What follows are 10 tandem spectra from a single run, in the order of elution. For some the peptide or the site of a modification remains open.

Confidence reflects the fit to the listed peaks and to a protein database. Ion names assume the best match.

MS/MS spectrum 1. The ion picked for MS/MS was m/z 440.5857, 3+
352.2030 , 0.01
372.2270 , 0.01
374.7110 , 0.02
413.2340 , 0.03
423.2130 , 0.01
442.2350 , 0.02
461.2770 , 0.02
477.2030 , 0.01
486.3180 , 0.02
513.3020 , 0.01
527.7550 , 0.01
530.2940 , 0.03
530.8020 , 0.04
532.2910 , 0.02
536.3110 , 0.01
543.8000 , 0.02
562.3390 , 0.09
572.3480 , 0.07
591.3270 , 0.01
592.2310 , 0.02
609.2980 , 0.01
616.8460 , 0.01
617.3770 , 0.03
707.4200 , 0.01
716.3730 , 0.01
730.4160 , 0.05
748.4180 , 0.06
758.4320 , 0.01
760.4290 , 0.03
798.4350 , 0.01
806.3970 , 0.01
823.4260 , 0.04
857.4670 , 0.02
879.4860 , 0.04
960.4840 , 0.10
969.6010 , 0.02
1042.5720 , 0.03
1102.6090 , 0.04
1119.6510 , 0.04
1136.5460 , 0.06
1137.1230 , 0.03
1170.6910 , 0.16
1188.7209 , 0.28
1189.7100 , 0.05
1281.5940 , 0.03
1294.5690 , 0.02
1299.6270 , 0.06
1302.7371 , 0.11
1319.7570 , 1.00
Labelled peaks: none
Candidate sequences: no reliable match

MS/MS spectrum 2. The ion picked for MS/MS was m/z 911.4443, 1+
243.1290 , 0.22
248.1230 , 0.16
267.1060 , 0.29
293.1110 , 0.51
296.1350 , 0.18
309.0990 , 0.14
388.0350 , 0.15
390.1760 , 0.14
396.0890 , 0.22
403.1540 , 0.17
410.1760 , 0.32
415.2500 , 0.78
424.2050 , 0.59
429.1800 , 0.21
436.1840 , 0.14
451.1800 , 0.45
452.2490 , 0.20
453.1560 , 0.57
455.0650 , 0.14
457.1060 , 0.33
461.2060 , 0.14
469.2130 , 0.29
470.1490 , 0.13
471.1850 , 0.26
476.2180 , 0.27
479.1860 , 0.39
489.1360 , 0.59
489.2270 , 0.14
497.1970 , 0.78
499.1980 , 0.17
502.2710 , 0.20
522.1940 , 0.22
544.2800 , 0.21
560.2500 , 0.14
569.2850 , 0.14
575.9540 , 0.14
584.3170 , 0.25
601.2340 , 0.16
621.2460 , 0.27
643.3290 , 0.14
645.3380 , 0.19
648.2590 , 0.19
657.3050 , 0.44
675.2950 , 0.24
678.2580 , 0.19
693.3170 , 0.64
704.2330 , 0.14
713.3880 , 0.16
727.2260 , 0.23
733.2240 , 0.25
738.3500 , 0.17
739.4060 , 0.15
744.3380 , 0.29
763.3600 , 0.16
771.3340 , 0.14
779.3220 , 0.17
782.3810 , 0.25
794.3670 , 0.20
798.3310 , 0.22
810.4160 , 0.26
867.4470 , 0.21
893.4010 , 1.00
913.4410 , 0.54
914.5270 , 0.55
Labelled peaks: b2 = 267.1060, y4 = 415.2500, b4-18 = 479.1860, b4 = 497.1970, y5 = 544.2800, y6 = 645.3380, b6-18 = 675.2950, b6 = 693.3170, y7 = 782.3810, precursor-18 = 893.4010
Candidate sequences:
- EHTEPVSL: probable
Elemental formula: C39H62N10O15; Theoretical neutral mass: 910.4396 Da; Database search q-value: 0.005

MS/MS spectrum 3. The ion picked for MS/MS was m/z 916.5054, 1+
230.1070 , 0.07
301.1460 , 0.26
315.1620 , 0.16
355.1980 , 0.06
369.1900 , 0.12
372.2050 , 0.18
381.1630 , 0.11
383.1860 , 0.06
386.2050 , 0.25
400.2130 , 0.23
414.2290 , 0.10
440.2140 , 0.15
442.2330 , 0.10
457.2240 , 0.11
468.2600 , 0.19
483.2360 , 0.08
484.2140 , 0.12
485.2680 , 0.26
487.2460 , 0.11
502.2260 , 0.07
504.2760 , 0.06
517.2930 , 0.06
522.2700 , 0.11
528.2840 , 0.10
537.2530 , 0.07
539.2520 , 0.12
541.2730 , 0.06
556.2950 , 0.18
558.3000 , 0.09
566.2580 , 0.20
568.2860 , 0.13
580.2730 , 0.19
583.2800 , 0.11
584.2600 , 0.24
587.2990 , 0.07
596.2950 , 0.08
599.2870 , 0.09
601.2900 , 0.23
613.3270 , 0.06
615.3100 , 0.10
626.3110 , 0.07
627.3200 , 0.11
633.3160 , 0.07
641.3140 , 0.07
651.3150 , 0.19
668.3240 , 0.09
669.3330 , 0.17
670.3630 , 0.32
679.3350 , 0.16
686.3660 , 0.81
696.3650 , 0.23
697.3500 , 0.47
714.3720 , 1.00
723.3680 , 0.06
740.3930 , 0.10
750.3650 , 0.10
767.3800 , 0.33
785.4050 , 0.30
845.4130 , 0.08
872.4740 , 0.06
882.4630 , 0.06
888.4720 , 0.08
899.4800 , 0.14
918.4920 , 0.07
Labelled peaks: b2 = 230.1070, b3 = 301.1460, internal-SNL = 315.1620, b4-17 = 383.1860, internal-QAVS = 386.2050, b4 = 400.2130, internal-VSNL = 414.2290, b5 = 487.2460, y5 = 517.2930, b6-18 = 583.2800, b6-17 = 584.2600, b6 = 601.2900, y7-17 = 670.3630, a7 = 686.3660, b7-18 = 696.3650, b7-17 = 697.3500, b7 = 714.3720, b8-18 = 767.3800, b8 = 785.4050, precursor-17 = 899.4800
Candidate sequences:
- TQAVSNLAL: confident
Elemental formula: C39H69N11O14; Theoretical neutral mass: 915.5025 Da; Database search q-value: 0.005

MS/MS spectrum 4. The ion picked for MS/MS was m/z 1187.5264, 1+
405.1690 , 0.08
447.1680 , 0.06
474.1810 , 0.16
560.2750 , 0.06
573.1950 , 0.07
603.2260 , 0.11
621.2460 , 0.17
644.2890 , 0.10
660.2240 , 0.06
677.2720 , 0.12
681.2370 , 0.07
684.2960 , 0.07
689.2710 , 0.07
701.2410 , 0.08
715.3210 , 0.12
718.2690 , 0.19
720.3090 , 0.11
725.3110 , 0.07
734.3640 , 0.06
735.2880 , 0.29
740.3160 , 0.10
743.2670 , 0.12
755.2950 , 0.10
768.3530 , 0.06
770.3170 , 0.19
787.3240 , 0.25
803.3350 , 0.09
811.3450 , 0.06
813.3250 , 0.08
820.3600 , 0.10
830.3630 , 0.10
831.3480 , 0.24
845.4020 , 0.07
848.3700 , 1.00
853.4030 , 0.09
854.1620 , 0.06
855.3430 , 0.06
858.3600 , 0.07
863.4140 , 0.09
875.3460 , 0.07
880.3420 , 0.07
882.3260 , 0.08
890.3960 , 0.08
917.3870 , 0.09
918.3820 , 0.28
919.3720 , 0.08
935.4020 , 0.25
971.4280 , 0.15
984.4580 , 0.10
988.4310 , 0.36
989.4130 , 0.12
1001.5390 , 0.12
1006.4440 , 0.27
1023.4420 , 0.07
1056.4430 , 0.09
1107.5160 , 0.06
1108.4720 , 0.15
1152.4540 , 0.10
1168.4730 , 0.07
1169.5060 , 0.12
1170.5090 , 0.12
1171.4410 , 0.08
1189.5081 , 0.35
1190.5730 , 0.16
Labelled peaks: internal-QEF = 405.1690, b4 = 474.1810, b5 = 621.2460, b6 = 735.2880, b7-18 = 830.3630, b7-17 = 831.3480, b7 = 848.3700, b8-18 = 917.3870, b8-17 = 918.3820, b8-17 M+1 = 919.3720, b8 = 935.4020, b9-18 = 988.4310, b9-17 = 989.4130, b9 = 1006.4440, precursor-18 = 1169.5060, precursor-18 M+1 = 1170.5090
Candidate sequences:
- DTQEFNLSAY: probable
Elemental formula: C52H74N12O20; Theoretical neutral mass: 1186.5142 Da; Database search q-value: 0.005

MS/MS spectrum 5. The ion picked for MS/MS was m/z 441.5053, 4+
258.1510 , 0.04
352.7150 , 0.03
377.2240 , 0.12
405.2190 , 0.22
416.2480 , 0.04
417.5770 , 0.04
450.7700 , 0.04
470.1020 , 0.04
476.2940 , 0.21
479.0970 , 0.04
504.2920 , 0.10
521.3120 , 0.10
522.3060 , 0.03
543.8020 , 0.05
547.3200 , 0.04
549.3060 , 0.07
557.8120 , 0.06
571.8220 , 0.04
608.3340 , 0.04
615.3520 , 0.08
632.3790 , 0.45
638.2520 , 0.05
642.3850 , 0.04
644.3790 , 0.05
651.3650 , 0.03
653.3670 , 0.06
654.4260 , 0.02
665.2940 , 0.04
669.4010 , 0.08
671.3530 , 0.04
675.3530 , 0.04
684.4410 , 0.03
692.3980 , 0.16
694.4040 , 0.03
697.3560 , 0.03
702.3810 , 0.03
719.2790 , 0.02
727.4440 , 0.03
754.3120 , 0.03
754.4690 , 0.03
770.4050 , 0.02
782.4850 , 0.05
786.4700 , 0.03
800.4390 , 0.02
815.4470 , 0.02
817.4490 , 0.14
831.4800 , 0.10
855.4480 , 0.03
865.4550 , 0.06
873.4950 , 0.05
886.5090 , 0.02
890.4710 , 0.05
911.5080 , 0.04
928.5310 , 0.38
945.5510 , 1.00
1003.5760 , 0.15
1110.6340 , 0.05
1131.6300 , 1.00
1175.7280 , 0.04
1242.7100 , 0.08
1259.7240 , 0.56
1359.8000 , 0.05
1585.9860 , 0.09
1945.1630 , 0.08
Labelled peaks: none
Candidate sequences: unidentified

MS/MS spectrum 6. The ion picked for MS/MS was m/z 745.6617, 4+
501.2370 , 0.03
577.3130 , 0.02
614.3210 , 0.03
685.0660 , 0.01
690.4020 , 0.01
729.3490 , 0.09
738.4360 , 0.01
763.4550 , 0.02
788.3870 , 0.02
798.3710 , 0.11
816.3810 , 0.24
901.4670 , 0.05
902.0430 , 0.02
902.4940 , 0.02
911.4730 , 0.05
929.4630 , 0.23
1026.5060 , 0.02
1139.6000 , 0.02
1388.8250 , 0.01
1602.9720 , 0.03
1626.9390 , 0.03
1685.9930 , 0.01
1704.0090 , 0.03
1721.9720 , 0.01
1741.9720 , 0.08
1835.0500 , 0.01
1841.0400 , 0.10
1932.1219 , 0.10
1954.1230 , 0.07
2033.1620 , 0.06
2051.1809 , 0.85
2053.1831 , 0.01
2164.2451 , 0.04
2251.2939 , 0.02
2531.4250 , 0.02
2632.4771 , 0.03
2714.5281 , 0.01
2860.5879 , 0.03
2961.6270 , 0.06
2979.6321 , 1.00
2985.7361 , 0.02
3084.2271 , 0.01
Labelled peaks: none
Candidate sequences: no confident match

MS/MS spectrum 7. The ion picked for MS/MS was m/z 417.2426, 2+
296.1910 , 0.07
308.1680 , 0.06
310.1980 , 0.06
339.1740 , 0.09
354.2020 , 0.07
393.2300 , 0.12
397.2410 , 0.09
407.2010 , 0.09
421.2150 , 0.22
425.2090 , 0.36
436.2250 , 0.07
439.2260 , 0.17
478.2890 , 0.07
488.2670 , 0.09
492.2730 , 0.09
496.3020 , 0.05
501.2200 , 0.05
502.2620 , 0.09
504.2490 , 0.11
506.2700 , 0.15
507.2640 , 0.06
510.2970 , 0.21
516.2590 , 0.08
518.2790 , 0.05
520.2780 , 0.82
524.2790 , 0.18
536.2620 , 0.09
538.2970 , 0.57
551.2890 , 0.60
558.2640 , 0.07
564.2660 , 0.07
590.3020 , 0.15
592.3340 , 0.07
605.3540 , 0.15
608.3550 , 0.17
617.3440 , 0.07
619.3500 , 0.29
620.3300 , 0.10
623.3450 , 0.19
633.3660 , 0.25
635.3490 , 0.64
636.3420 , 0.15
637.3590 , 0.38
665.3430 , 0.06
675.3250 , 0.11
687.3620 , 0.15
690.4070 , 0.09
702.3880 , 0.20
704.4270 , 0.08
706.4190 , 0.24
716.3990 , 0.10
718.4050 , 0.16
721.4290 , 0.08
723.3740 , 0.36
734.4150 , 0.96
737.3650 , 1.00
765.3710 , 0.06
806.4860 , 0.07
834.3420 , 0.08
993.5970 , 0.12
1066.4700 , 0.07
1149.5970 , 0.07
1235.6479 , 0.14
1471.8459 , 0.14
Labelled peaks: none
Candidate sequences: no peptide assigned

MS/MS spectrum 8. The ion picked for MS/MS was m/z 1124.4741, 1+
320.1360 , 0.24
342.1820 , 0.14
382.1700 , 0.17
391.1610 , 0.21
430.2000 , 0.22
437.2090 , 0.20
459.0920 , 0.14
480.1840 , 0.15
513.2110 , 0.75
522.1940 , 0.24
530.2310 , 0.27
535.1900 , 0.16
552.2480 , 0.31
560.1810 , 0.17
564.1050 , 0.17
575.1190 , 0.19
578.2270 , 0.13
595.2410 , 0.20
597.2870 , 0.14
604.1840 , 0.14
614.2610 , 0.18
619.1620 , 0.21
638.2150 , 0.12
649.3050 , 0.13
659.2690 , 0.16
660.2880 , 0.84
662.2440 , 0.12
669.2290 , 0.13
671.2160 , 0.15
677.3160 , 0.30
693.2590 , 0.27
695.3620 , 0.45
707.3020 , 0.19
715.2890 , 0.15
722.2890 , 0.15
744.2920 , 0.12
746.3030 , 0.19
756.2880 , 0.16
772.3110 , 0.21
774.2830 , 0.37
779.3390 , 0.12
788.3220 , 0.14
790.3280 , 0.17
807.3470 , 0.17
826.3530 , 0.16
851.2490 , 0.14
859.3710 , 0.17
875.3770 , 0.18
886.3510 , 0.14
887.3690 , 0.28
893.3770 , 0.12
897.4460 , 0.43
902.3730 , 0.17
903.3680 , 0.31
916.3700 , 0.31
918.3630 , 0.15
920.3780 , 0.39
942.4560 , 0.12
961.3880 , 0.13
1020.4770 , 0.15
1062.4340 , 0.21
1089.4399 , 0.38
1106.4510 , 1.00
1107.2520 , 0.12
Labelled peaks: b4-17 = 382.1700, internal-FEN = 391.1610, b5-17 = 513.2110, internal-MFEN = 522.1940, b5 = 530.2310, y4 = 595.2410, b7-18 = 788.3220, b8-18 = 902.3730, b8 = 920.3780, precursor-18 = 1106.4510
Candidate sequences:
- QVNGMFENW: probable
Elemental formula: C50H69N13O15S; Theoretical neutral mass: 1123.4757 Da; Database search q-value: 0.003

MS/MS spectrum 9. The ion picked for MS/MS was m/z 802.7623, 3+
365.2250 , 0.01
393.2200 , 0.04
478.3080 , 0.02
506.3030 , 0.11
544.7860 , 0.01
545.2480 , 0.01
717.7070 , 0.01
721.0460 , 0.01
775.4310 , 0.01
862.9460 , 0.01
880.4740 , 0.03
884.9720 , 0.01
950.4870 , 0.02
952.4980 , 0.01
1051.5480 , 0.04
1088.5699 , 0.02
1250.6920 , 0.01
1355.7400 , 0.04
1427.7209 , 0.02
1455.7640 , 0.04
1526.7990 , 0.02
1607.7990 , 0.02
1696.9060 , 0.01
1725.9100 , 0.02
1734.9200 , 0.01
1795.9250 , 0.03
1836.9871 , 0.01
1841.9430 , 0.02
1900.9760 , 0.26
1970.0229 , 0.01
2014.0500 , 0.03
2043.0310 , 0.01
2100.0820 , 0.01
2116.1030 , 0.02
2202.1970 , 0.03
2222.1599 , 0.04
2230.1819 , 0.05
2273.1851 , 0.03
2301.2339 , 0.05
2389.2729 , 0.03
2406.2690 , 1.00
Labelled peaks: a4 = 365.2250, b4 = 393.2200, a5 = 478.3080, b5 = 506.3030, y10^2 = 544.7860, y20^3 = 717.7070, y7-18 = 775.4310, y8 = 880.4740, b9 = 950.4870, b10 = 1051.5480, y10 = 1088.5699, y13 = 1355.7400, b14 = 1455.7640, b15 = 1526.7990, b18 = 1841.9430, y18 = 1900.9760, b19 = 1970.0229, y19 = 2014.0500, b20-17 = 2100.0820, a21 = 2202.1970, y21 = 2222.1599, b21 = 2230.1819, b22 = 2301.2339, precursor = 2406.2690
Candidate sequences:
- LAAHLPAEFTPAVHASLDKFLAS: confident
Elemental formula: C112H172N28O31; Theoretical neutral mass: 2405.2743 Da; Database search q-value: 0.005

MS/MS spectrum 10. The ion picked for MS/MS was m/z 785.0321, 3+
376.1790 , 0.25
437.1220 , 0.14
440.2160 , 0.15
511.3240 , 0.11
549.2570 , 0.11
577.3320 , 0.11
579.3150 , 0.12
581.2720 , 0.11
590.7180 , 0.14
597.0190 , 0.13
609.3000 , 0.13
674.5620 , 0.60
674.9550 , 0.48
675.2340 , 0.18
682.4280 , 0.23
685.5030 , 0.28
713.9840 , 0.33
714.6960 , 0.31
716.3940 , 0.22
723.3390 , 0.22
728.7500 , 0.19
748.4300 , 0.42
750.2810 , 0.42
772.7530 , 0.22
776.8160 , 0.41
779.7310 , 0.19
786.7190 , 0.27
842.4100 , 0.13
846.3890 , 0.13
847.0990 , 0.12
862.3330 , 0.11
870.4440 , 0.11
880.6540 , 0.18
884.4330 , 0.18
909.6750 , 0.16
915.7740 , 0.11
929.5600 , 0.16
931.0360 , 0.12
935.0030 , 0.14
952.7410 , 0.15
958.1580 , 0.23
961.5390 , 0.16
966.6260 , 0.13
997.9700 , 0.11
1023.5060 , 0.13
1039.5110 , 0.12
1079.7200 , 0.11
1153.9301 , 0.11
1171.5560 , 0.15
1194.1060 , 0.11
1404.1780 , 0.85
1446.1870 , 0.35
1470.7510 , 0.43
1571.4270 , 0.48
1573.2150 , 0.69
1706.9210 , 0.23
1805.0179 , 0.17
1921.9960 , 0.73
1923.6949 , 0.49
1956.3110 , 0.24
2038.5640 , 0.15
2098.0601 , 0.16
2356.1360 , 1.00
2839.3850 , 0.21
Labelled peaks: none
Candidate sequences: not identified

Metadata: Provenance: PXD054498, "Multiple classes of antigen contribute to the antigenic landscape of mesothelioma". This sample is of Homo sapiens origin. Recorded for this sample: material: pleural effusion cells; clinical group: epithelioid malignant pleural mesothelioma; extract: HLA class I peptides (W6/32 immunoprecipitation). No protease digestion was performed before the peptides were measured. MS used: Bruker Daltonics timsTOF series.